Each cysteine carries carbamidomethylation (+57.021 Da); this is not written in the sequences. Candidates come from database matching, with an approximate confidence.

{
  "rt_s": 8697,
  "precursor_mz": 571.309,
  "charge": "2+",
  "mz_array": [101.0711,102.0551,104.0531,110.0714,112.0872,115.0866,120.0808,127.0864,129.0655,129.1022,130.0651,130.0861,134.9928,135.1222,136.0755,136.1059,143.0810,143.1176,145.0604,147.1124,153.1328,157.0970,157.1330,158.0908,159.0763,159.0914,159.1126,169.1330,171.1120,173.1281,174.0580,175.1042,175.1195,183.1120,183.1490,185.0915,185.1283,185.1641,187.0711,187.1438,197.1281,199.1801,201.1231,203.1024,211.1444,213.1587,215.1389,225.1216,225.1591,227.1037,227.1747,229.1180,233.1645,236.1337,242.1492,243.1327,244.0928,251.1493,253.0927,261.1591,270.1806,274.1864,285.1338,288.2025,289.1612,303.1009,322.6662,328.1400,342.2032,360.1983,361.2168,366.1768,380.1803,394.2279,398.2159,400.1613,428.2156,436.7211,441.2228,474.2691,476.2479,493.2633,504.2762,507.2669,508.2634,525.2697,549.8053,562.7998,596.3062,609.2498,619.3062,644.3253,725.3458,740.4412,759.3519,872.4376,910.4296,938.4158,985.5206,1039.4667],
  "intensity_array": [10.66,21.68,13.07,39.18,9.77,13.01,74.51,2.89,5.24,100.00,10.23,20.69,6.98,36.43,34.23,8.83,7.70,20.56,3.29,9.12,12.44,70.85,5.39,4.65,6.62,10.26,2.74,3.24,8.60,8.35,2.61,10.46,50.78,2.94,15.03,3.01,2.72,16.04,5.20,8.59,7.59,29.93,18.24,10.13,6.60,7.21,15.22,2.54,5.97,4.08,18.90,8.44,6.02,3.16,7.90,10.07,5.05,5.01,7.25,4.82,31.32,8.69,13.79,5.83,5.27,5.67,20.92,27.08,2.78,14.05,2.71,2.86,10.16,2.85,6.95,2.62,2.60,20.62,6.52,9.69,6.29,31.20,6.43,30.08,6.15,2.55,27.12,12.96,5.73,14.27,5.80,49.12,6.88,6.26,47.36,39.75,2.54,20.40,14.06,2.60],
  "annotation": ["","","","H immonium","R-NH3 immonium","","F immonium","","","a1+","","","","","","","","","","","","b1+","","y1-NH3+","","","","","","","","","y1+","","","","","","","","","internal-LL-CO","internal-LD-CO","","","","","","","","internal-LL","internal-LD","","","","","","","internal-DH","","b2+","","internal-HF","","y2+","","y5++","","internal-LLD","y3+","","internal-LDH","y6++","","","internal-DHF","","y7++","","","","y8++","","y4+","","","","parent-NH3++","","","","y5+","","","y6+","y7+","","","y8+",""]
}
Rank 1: (carb)-ILLDHFANR
P(correct): 70%
Not ruled out: (carb)-LLLDHFANR (30%)
I/L variants: identical fragment masses.
Neutral mass: 1140.603 Da

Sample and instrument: The sample material stems from Homo sapiens. The digestion used trypsin. Frag. method: HCD.